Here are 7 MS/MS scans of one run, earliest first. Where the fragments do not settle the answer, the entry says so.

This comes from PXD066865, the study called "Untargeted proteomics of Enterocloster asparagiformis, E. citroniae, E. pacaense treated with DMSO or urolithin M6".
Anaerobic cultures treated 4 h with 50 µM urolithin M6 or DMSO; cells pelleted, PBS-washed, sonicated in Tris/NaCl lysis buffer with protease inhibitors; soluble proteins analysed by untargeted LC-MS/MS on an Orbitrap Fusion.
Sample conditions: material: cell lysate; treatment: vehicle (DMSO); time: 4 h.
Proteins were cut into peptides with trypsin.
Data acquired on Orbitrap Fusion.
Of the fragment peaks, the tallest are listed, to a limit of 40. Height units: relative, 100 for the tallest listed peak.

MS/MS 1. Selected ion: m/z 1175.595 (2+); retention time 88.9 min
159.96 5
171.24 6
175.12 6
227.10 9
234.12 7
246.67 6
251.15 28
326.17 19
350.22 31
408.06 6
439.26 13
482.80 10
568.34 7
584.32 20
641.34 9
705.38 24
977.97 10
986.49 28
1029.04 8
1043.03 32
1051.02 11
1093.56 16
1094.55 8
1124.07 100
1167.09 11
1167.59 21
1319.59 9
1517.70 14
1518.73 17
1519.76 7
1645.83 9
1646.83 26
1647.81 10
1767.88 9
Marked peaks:
350.22: b_3+
251.15: b_2+
705.38: y_6+
1167.59: p-NH3++ isotope
584.32: b_5+
326.17: int(PEV)
1517.70: b_14+
439.26: int(PEVL)
1167.09: p-NH3++
641.34: b_6+
Proposed peptides:
  LHVYAGPDHEQAAQKPEVLTF - 90%

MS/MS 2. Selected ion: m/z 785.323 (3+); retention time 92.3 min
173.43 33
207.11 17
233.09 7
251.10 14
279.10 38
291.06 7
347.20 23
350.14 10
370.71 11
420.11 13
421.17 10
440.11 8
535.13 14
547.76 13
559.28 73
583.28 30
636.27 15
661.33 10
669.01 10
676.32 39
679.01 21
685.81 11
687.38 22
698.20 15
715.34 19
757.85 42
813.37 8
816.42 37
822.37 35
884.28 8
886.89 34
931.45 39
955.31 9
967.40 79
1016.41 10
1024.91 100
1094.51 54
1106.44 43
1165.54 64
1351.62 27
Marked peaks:
1024.91: y_16++
967.40: y_15++
559.28: y_5+
1165.54: y_10+
1094.51: y_9+
1106.44: y_17++
757.85: y_12++
676.32: y_11++
931.45: y_8+
279.10: int(YD)
816.42: y_7+
822.37: y_13++
886.89: y_14++
583.28: y_10++
1351.62: y_11+
347.20: y_3+
687.38: y_6+
251.10: int(YD-CO)
535.13: int(DC[+58.0055]EE)
547.76: y_9++
420.11: int(C[+58.0055]EE)
1016.41: y_16-NH3++
421.17: b_4+
813.37: y_13-H2O++
440.11: int(YDC[+58.0055])
291.06: int(C[+58.0055]E)
Proposed peptides:
  AAYDC[+58.0055]EEYWAYDEKPDATR - 90%

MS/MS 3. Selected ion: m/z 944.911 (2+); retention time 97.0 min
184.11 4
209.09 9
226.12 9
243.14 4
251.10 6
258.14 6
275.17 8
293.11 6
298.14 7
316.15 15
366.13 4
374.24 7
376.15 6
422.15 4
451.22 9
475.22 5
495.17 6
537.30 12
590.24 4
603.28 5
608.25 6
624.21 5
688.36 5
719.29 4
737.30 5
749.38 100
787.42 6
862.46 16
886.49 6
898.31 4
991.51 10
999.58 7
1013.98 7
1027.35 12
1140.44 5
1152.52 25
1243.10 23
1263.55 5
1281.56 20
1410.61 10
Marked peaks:
749.38: y_6+
1152.52: y_9+
1281.56: y_10+
862.46: y_7+
316.15: b_3+
1027.35: b_8+
537.30: y_4+
991.51: y_8+
1410.61: y_11+
275.17: y_2+
374.24: y_3+
298.14: b_3-H2O+
293.11: int(YE)
495.17: int(SDYE)
258.14: y_2-NH3+
608.25: b_5+
376.15: int(PDY)
603.28: int(PDYVQ)
475.22: int(PDYV)
1140.44: b_9+
737.30: b_6+
1263.55: y_10-H2O+
719.29: b_6-H2O+
898.31: b_7+
366.13: int(SDY)
590.24: b_5-H2O+
422.15: int(YEE)
Proposed peptides:
  LSDYEEC[+58.0055]EIPDYVQK - 90%

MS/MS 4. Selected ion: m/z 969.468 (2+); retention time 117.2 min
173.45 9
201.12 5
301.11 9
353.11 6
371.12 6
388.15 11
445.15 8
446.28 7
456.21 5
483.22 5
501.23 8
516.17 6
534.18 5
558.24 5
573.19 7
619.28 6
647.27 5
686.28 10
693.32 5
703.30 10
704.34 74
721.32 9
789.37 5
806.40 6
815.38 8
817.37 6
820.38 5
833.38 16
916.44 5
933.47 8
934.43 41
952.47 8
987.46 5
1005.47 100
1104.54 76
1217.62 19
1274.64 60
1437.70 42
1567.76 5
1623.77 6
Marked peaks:
1005.47: y_8+
1104.54: y_9+
704.34: y_5+
1274.64: y_11+
1437.70: y_12+
934.43: y_7+
1217.62: y_10+
833.38: y_6+
388.15: int(SNGE)
703.30: b_7-H2O+
721.32: b_7+
301.11: int(NGE)
815.38: y_6-H2O+
933.47: b_9+
445.15: int(PC[+58.0055]W)
501.23: b_5+
446.28: y_3+
817.37: b_8-NH3+
1623.77: y_14+
916.44: b_9-NH3+
558.24: int(PC[+58.0055]WI)
483.22: b_5-H2O+
647.27: b_6-NH3+
201.12: b_2+
693.32: a_7+
Proposed peptides:
  ISNGEYGLVATEPC[+58.0055]WIK - 90%

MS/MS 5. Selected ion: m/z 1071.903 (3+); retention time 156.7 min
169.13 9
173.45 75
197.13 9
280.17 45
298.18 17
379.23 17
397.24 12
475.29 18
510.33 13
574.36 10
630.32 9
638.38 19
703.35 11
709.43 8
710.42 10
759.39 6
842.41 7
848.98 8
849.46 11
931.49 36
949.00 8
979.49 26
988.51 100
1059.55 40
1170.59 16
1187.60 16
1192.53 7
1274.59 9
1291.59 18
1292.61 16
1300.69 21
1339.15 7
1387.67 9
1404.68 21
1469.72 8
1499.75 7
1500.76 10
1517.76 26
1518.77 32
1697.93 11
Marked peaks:
988.51: y_9+
280.17: int(PVT-H2O)
1059.55: y_10+
931.49: y_8+
1518.77: b_14+ isotope
1517.76: b_14+
1404.68: b_13+
1300.69: y_12+
638.38: int(PVTVLQ)
475.29: y_4+
1291.59: b_12+
298.18: int(PVT)
1187.60: y_11+
1170.59: y_11-NH3+
510.33: int(PVTVL)
397.24: int(PVTV)
574.36: y_5+
1500.76: b_14-H2O+ isotope
630.32: b_6+
169.13: int(PV-CO)
197.13: int(PV)
848.98: y_16++
1192.53: b_11+
1499.75: b_14-H2O+
759.39: b_7-H2O+
Proposed peptides:
  VGMTQIFDENGVLIPVTVLQAGPC[+58.0055]VVTQVK - 90%

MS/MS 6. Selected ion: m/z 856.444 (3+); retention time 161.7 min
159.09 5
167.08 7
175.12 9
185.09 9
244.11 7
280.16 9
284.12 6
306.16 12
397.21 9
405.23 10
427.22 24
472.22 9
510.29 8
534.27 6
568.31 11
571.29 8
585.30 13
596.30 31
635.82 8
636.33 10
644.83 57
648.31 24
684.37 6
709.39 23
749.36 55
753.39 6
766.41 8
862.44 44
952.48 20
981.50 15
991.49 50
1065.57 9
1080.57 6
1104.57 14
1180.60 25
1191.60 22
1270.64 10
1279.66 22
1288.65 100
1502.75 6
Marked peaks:
1288.65: y_11+
644.83: y_11++
749.36: y_6+
991.49: y_8+
862.44: y_7+
596.30: b_7+
1180.60: b_12+
648.31: y_5+
427.22: int(PSLE)
709.39: b_8+
1279.66: b_13+
1191.60: y_10+
952.48: b_10+
1104.57: y_9+
306.16: y_2+
568.31: a_7+
1270.64: y_11-H2O+
405.23: y_3+
636.33: y_11-H2O++ isotope
472.22: int(GWID)
397.21: int(PEGI)
1065.57: b_11+
185.09: int(PS)
175.12: y_1+
510.29: int(PEGII)
635.82: y_11-H2O++
766.41: b_9+
167.08: int(PS-H2O)
244.11: int(GW)
284.12: int(PEG)
534.27: y_4+
1502.75: y_13+
159.09: imm(W)
Proposed peptides:
  AGAPEGIIGWIDVPSLELTNEVMR - 99%

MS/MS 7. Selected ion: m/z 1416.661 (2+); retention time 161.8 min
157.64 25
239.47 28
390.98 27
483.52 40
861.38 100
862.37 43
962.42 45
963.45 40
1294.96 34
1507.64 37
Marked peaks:
861.38: y_7+
962.42: y_8+
1507.64: y_13+
Proposed peptides:
  TAPAAIQIAC[+58.0055]DLVDEGMITPEEAVC[+58.0055]R - 60%